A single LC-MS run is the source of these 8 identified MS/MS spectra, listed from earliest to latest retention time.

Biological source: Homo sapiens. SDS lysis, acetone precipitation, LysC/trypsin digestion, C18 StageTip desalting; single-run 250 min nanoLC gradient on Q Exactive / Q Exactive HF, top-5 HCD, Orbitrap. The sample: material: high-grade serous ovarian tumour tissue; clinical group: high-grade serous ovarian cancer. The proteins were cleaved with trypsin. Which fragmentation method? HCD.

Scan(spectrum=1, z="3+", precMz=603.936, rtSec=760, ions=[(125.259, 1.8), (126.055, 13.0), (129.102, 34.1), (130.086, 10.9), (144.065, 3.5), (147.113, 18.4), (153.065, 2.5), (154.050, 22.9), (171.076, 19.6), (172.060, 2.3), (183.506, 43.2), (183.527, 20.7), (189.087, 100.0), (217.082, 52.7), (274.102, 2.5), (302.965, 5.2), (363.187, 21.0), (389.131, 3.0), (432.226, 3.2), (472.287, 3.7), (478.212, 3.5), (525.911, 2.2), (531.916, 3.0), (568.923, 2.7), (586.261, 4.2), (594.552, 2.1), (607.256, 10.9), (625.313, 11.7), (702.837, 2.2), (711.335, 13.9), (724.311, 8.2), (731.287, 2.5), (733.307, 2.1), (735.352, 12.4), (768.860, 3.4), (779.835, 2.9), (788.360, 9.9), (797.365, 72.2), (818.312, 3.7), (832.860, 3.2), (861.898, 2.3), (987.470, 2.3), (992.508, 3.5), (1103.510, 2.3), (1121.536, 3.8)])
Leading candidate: SEGDGDKEEKKEDSEK [99%]
Fragment ions: 129.10: y1-H2O; 130.09: y1-NH3; 147.11: y1; 189.09: a2; 217.08: b2; 274.10: b3; 363.19: y3; 389.13: b4; 432.23: y7^2+; 478.21: y4; 531.92: y14^3+; 607.26: y5; 625.31: y10^2+; 702.84: y12-NH3^2+; 711.34: y12^2+; 724.31: b13^2+; 735.35: y6; 768.86: y13^2+; 788.36: y14-H2O^2+; 797.37: y14^2+; 818.31: b8; 861.90: y15^2+; 1103.51: y9-H2O; 1121.54: y9

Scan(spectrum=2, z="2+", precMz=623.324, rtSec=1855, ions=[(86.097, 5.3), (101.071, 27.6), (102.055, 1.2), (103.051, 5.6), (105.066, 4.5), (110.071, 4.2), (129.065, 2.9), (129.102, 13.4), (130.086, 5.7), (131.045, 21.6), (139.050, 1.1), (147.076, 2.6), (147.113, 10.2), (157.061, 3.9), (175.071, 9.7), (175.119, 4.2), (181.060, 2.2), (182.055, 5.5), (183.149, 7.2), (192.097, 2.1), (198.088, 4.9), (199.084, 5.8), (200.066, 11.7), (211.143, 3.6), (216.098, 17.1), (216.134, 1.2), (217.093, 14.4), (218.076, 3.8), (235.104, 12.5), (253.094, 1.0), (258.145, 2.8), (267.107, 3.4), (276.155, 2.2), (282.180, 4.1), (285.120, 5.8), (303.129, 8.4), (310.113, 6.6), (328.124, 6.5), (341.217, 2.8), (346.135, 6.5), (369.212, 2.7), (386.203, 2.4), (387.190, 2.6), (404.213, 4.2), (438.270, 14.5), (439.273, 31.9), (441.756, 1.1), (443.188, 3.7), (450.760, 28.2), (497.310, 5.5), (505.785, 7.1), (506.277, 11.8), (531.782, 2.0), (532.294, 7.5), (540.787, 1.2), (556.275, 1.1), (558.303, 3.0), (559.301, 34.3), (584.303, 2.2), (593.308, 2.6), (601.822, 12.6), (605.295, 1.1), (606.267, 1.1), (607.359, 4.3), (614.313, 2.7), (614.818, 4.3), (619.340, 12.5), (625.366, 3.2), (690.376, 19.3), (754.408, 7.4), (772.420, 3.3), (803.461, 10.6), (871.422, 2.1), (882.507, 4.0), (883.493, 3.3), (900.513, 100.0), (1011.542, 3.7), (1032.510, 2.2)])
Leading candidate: [Carbamyl]-SSQPLASKQEK [99%]
Fragment ions: 86.10: imm L/I; 101.07: imm Q; 102.06: imm E; 103.05: a1; 129.10: y1-H2O; 130.09: y1-NH3; 131.05: b1; 147.11: y1; 183.15: internal PL-CO; 198.09: internal SQ-H2O; 200.07: b2-H2O; 211.14: internal PL; 216.10: internal SQ; 216.13: internal SK; 218.08: b2; 258.15: y2-H2O; 276.16: y2; 282.18: internal PLA; 328.12: b3-H2O; 346.14: b3; 369.21: internal PLAS; 386.20: y3-H2O; 387.19: y3-NH3; 404.21: y3; 441.76: y8-H2O^2+; 443.19: b4; 450.76: y8^2+; 497.31: internal PLASK; 505.79: y9-H2O^2+; 506.28: y9-NH3^2+; 556.28: b5; 558.30: y10^2+; 614.31: precursor-H2O^2+; 619.34: y5; 625.37: internal PLASKQ; 690.38: y6; 803.46: y7; 882.51: y8-H2O; 883.49: y8-NH3; 900.51: y8; 1011.54: y9-NH3

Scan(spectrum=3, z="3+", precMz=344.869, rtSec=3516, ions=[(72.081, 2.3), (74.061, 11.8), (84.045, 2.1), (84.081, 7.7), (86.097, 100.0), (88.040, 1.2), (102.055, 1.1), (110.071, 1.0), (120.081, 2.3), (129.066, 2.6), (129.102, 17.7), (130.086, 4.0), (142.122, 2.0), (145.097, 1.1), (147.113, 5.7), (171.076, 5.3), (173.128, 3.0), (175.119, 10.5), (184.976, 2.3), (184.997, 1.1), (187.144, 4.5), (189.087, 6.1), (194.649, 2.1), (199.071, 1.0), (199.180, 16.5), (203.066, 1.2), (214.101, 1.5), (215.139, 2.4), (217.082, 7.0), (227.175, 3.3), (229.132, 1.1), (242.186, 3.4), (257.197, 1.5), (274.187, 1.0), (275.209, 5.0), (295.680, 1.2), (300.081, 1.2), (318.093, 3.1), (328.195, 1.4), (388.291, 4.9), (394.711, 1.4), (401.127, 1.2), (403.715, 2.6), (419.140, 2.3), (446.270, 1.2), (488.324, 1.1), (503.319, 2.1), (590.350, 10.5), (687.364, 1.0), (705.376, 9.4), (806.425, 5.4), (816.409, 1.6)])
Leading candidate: LLTDSDLKK [99%]
Fragment ions: 74.06: y1^2+; 84.08: imm K-NH3; 86.10: imm L/I; 88.04: imm D; 129.10: y1-H2O; 130.09: y1-NH3; 147.11: y1; 187.14: internal LT-CO; 189.09: internal TD-CO; 194.65: y3^2+; 199.07: internal TD-H2O; 199.18: a2; 203.07: internal DS; 215.14: internal LT; 217.08: internal TD; 227.18: b2; 242.19: internal LK; 257.20: y2-H2O; 275.21: y2; 295.68: y5^2+; 300.08: internal DSD-H2O; 318.09: internal DSD; 388.29: y3; 394.71: y7-H2O^2+; 403.72: y7^2+; 419.14: internal TDSD; 503.32: y4; 590.35: y5; 687.36: y6-H2O; 705.38: y6; 806.43: y7

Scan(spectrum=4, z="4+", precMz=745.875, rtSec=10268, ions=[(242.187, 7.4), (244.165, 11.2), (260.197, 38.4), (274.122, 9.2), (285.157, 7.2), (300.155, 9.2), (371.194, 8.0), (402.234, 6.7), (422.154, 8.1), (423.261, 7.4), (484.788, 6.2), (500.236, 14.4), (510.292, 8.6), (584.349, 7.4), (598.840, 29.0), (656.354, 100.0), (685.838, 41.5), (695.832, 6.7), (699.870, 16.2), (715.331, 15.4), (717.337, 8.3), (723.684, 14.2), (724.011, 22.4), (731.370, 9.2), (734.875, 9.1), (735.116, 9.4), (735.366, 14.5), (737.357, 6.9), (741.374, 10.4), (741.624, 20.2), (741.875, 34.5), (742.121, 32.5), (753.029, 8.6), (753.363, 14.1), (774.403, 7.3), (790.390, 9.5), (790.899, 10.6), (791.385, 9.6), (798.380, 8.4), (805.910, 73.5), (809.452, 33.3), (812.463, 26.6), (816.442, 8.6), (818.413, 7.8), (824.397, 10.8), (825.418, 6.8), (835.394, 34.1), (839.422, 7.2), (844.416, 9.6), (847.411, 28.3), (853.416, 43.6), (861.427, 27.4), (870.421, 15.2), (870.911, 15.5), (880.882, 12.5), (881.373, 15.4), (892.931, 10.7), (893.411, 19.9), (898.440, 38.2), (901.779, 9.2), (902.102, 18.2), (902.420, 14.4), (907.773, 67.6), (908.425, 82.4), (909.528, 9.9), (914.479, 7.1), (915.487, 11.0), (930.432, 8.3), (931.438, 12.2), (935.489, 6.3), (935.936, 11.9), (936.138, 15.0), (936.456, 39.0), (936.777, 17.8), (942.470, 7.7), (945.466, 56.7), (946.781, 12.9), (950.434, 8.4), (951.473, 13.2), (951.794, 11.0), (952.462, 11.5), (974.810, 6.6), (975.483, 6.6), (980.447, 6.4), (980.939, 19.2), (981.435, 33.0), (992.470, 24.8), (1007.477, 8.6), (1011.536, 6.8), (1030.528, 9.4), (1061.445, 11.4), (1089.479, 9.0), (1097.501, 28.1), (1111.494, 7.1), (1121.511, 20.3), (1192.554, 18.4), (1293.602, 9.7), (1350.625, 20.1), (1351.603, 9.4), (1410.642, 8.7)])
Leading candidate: RVTGGLLDRLDDSPDQC[Carbamidomethyl]RDSITSYLK [99%]
Fragment ions: 242.19: y2-H2O; 260.20: y2; 423.26: y3; 484.79: b9^2+; 510.29: y4; 584.35: b6; 598.84: b11^2+; 656.35: b12^2+; 685.84: y11^2+; 699.87: b13^2+; 723.68: y18^3+; 724.01: b19^3+; 741.37: precursor-H2O^4+; 741.62: precursor-NH3^4+; 741.88: precursor-NH3^4+ iso1; 742.12: precursor-NH3^4+ iso2; 753.03: b20^3+; 753.36: b20^3+ iso1; 805.91: b15^2+; 812.46: b8; 824.40: b22^3+; 835.39: y14^2+; 853.42: b23^3+; 861.43: b16-NH3^2+; 907.77: b24^3+; 945.47: b25^3+; 950.43: y16^2+

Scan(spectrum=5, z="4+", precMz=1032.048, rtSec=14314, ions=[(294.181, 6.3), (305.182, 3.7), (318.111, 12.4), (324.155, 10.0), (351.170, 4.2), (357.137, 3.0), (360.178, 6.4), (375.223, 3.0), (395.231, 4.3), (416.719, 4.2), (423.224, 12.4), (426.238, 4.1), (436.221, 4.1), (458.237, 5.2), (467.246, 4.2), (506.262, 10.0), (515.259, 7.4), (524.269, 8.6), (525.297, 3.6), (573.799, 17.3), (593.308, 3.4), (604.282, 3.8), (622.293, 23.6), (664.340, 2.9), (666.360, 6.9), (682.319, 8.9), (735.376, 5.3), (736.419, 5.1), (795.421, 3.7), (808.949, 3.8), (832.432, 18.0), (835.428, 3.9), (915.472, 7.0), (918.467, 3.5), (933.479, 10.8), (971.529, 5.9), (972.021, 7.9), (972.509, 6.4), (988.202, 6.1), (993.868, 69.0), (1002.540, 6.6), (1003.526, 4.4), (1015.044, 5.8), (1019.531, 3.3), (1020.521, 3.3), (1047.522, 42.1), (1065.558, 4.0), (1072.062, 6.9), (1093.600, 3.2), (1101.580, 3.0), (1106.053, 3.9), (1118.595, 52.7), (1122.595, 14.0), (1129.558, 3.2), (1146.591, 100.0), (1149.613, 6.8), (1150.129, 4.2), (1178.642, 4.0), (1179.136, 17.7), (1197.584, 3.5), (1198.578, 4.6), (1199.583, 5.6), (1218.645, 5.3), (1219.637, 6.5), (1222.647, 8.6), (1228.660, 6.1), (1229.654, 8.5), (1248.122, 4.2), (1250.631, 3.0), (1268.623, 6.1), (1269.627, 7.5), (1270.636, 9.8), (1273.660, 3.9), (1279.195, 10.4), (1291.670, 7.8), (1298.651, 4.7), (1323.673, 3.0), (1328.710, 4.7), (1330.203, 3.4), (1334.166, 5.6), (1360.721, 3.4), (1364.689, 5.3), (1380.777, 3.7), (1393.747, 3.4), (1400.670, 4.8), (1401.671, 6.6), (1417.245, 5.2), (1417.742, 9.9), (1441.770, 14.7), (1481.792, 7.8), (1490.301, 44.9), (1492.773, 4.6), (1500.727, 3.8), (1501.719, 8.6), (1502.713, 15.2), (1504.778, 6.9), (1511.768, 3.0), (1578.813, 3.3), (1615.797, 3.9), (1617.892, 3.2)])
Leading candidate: RSNYTPITNVPPEVTVLTNSPVELREPNVLIC[Carbamidomethyl]FIDK [99%]
Fragment ions: 294.18: internal VPP; 324.16: internal PPE; 351.17: b6-H2O^2+; 360.18: b6^2+; 375.22: y3; 416.72: b7^2+; 423.22: internal VPPE; 426.24: internal PITN; 458.24: b8-H2O^2+; 467.25: b8^2+; 515.26: b9-H2O^2+; 524.27: b9^2+; 573.80: b10^2+; 604.28: b5-H2O; 622.29: b5; 682.32: y5; 735.38: b13^2+; 795.42: y6; 808.95: y13^2+; 832.43: b7; 835.43: b15^2+; 915.47: b8-H2O; 933.48: b8; 971.53: y16^2+; 993.87: y26^3+; 1015.04: y17^2+; 1019.53: a9; 1047.52: b9; 1072.06: y18^2+; 1118.60: a10; 1122.60: y19^2+; 1129.56: b10-NH3; 1146.59: b10; 1179.14: y20^2+; 1218.65: y10; 1219.64: y21-H2O^2+; 1228.66: y21^2+; 1279.20: y22^2+; 1323.67: y35^3+; 1328.71: y23^2+; 1441.77: y25^2+; 1481.79: y26-NH3^2+; 1490.30: y26^2+

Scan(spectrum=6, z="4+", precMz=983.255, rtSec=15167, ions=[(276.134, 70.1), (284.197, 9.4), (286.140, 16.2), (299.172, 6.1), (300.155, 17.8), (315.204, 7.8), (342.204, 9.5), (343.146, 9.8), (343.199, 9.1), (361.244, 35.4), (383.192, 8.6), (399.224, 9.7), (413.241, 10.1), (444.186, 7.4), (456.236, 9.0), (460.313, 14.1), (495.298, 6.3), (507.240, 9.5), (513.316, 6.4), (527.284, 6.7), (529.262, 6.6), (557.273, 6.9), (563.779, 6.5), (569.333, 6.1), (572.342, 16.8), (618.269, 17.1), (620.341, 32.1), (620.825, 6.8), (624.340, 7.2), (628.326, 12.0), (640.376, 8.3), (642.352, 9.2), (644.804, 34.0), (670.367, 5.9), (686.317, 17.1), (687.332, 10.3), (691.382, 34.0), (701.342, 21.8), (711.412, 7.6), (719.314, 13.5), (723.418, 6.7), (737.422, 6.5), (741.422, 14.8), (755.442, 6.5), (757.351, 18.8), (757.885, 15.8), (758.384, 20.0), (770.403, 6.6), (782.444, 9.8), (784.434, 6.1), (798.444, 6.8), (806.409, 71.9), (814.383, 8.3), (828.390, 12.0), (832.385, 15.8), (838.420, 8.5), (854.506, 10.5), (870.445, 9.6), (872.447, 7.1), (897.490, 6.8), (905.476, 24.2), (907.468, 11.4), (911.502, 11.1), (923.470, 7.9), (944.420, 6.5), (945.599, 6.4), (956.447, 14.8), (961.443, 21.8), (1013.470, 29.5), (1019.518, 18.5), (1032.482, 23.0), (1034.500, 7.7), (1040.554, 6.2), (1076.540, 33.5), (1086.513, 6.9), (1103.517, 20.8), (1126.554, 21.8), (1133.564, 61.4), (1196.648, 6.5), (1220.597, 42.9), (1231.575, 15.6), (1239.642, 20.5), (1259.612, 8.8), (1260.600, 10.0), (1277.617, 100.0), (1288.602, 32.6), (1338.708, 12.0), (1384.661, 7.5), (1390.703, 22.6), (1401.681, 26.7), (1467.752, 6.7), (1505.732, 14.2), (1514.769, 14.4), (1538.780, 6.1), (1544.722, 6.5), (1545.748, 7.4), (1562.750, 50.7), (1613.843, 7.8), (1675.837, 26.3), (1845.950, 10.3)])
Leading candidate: FQPNMTLEAAQGLLVEAVTAGILGDLGSGGNVDAC[Carbamidomethyl]VITK [99%]
Fragment ions: 276.13: b2; 284.20: internal GLL; 286.14: internal LGD; 299.17: internal QGL; 300.16: internal VEA; 342.20: internal LVE; 343.15: internal PNM; 343.20: internal AVTA; 361.24: y3; 399.22: internal VEAV; 413.24: internal LVEA; 460.31: y4; 557.27: internal PNMTL; 618.27: b5; 620.34: y5; 686.32: internal PNMTLE; 687.33: y14-NH3^2+; 691.38: y6; 719.31: b6; 806.41: y7; 814.38: b7-H2O; 838.42: y17^2+; 905.48: y8; 923.47: y19^2+; 944.42: b8-NH3; 961.44: b8; 1019.52: y9; 1032.48: b9; 1076.54: y10; 1103.52: b10; 1133.56: y11; 1220.60: y12; 1231.58: b11; 1259.61: y13-H2O; 1260.60: y13-NH3; 1277.62: y13; 1288.60: b12; 1384.66: b13-NH3; 1390.70: y14; 1401.68: b13; 1505.73: y15; 1514.77: b14; 1544.72: y16-H2O; 1562.75: y16; 1613.84: b15; 1675.84: y17; 1845.95: y19

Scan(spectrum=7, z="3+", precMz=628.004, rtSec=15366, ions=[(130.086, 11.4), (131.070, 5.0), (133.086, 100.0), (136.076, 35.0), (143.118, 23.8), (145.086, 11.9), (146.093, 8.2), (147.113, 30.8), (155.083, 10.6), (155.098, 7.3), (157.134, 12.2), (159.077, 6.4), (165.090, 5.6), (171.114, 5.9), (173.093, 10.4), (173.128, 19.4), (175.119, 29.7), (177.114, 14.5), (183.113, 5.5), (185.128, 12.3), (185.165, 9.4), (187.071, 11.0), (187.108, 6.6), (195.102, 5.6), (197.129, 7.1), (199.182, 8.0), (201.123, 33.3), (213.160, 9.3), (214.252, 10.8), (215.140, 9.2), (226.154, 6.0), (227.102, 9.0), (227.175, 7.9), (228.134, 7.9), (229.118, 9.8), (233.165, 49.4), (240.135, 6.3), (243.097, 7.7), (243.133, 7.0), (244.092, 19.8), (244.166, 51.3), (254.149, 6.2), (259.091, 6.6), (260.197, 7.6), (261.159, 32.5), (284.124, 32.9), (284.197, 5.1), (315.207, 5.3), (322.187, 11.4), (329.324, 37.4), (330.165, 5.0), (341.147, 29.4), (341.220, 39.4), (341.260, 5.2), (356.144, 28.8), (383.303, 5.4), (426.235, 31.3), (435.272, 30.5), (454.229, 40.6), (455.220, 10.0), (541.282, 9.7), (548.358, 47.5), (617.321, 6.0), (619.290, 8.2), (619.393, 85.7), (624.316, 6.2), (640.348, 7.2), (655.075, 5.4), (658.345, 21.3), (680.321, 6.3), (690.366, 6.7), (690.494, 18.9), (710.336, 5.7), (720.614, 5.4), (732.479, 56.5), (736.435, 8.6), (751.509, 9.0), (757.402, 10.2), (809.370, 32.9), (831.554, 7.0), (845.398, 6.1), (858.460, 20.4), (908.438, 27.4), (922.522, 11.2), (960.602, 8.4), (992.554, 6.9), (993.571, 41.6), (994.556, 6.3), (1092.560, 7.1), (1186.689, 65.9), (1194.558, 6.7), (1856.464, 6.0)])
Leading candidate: [Acetyl]-AEPGEGLPEEVLALIFR [99%]
Fragment ions: 175.12: y1; 243.10: b2; 244.09: internal GEG; 284.12: internal EPG; 284.20: internal VLA; 322.19: y2; 341.15: internal PGEG; 356.14: internal PEE; 435.27: y3; 454.23: internal PGEGL; 548.36: y4; 619.39: y5; 732.48: y6; 831.55: y7; 960.60: y8; 1186.69: y10

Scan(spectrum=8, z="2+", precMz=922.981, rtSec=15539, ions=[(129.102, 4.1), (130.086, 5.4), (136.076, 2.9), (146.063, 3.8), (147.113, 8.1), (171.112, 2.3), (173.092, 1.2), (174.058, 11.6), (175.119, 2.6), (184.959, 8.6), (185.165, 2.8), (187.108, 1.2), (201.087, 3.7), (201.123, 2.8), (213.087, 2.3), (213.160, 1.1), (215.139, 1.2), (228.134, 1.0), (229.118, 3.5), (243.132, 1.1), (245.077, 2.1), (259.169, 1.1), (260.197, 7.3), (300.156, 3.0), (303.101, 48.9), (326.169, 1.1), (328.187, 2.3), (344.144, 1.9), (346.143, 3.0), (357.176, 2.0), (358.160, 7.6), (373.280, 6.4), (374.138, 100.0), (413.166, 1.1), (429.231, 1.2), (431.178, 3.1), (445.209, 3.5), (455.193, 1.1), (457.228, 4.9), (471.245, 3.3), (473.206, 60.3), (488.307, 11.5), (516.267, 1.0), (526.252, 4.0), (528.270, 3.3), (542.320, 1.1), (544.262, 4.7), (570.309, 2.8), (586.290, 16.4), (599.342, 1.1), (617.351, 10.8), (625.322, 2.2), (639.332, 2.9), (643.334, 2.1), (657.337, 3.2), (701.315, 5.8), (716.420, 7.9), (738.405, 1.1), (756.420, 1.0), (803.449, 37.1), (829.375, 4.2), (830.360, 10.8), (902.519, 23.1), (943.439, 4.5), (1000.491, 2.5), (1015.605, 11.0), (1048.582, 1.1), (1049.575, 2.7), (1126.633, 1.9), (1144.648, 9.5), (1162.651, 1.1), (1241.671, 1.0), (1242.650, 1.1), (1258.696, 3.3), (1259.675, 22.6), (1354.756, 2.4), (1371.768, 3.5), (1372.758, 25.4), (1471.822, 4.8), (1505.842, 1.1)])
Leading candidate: [Carbamyl]-MEAVLNELVSVEDLLK [90%]
Fragment ions: 129.10: y1-H2O; 130.09: y1-NH3; 147.11: y1; 260.20: y2; 300.16: internal EAV; 344.14: internal VED; 357.18: internal LNE; 358.16: internal EDL; 373.28: y3; 429.23: internal ELVS; 431.18: internal SVED; 457.23: internal VEDL; 471.25: internal EDLL; 488.31: y4; 599.34: y5-H2O; 617.35: y5; 716.42: y6; 803.45: y7; 830.36: b7; 902.52: y8; 1015.61: y9; 1126.63: y10-H2O; 1144.65: y10; 1241.67: y11-NH3; 1258.70: y11; 1354.76: y12-NH3; 1371.77: y12